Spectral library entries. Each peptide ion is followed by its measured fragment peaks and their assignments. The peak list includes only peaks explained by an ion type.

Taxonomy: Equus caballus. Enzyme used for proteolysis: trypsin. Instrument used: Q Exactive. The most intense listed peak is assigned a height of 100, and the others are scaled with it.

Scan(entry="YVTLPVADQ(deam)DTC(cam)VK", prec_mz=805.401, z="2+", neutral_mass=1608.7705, Mz=np.array([129.103, 130.087, 133.044, 136.076, 143.118, 147.113, 169.134, 171.113, 183.113, 187.072, 187.145, 197.129, 201.124, 211.145, 215.140, 235.145, 245.078, 246.182, 263.140, 268.166, 346.177, 364.188, 383.194, 406.214, 431.142, 459.262, 507.261, 512.237, 567.263, 622.291, 627.264, 733.319, 751.332, 866.360, 937.398, 1036.463, 1115.505, 1133.519, 1347.647, 1348.648]), rel=np.array([14, 7, 4, 100, 3, 13, 39, 3, 5, 4, 18, 20, 10, 4, 6, 92, 3, 6, 70, 9, 66, 44, 14, 9, 3, 3, 19, 4, 5, 8, 7, 3, 8, 7, 19, 7, 4, 42, 3, 3]), assignment=["y1-H2O", "y1-NH3", "Imm-C(cam)", "Imm-Y", "VA-CO internal", "y1", "PV-CO internal", "VA internal", "VT-H2O internal", "AD internal", "TL-CO internal", "PV internal", "VT internal", "LP internal", "TL internal", "a2", "DQ(deam) internal", "y2", "b2", "PVA internal", "b3-H2O", "b3", "PVAD internal", "y3", "ADQ(deam)D internal", "b4-H2O", "y4", "PVADQ(deam) internal", "y10²⁺", "y5", "PVADQ(deam)D internal", "y6-H2O", "y6", "y7", "y8", "y9", "y10-H2O", "y10", "y12", "y12 iso1"])
ID confidence: 99%

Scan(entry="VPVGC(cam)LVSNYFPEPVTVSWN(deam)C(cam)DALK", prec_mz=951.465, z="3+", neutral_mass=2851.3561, Mz=np.array([120.081, 129.103, 130.087, 136.076, 147.113, 159.092, 169.134, 173.129, 197.129, 199.108, 201.124, 202.083, 227.103, 254.151, 260.198, 274.120, 276.066, 280.167, 298.177, 324.157, 331.144, 331.235, 347.103, 391.093, 397.246, 414.182, 423.224, 430.214, 446.263, 462.129, 513.251, 527.267, 598.340, 606.294, 626.335, 721.321, 725.404, 794.422, 907.401, 908.467, 926.479, 994.434, 1089.543, 1093.506, 1194.554, 1236.613, 1390.678, 1616.772]), rel=np.array([100, 7, 7, 66, 11, 8, 53, 9, 31, 24, 9, 6, 41, 9, 6, 5, 5, 32, 20, 8, 7, 8, 7, 6, 4, 10, 6, 7, 6, 5, 5, 15, 11, 24, 30, 23, 13, 4, 12, 4, 19, 25, 16, 8, 16, 7, 13, 6]), assignment=["Imm-F", "y1-H2O", "y1-NH3", "Imm-Y", "y1", "Imm-W", "a2", "VT-CO internal", "b2", "PE-CO internal", "VT internal", "SN internal", "PE internal", "PVG internal", "y2", "SW internal", "N(deam)C(cam) internal", "PVT-H2O internal", "PVT internal", "PEP internal", "GC(cam)L internal", "y3", "C(cam)DA internal", "N(deam)C(cam)D internal", "PVTV internal", "PVGC(cam) internal", "PEPV internal", "VGC(cam)L internal", "y4", "N(deam)C(cam)DA internal", "b5", "PVGC(cam)L internal", "a6", "y5", "b6", "y6", "b7", "b8-H2O", "y7", "b9-H2O", "b9", "y8", "b10", "y9", "y10", "b11", "y12", "y14"])
ID confidence: 98%

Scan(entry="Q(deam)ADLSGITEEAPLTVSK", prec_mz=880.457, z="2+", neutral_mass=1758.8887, Mz=np.array([102.056, 129.103, 143.119, 147.113, 171.113, 173.093, 183.077, 183.114, 183.150, 201.088, 201.124, 211.145, 213.088, 216.135, 229.119, 231.098, 234.146, 240.135, 258.146, 294.183, 298.105, 298.141, 312.193, 316.115, 333.214, 360.143, 411.189, 411.263, 431.178, 434.263, 498.223, 555.243, 573.253, 626.388, 644.400, 715.437, 844.480, 973.518, 1074.571, 1244.678, 1331.710]), rel=np.array([13, 17, 44, 18, 24, 14, 39, 17, 18, 12, 37, 21, 13, 10, 24, 13, 38, 10, 13, 39, 77, 12, 30, 61, 20, 12, 16, 11, 12, 37, 12, 11, 13, 9, 100, 33, 15, 16, 50, 25, 20]), assignment=["a1", "y1-H2O", "GI-CO internal", "y1", "GI internal", "a2", "b2-H2O", "LS-H2O internal", "PL-CO internal", "b2", "LS internal", "PL internal", "TE-H2O internal", "y2-H2O", "DL internal", "TE internal", "y2", "LSG-H2O internal", "LSG internal", "PLT-H2O internal", "b3-H2O", "EAP internal", "PLT internal", "b3", "y3", "TEE internal", "b4-H2O", "PLTV internal", "TEEA internal", "y4", "b5-H2O", "b6-H2O", "b6", "y6-H2O", "y6", "y7", "y8", "y9", "y10", "y12", "y13"])
ID confidence: 99%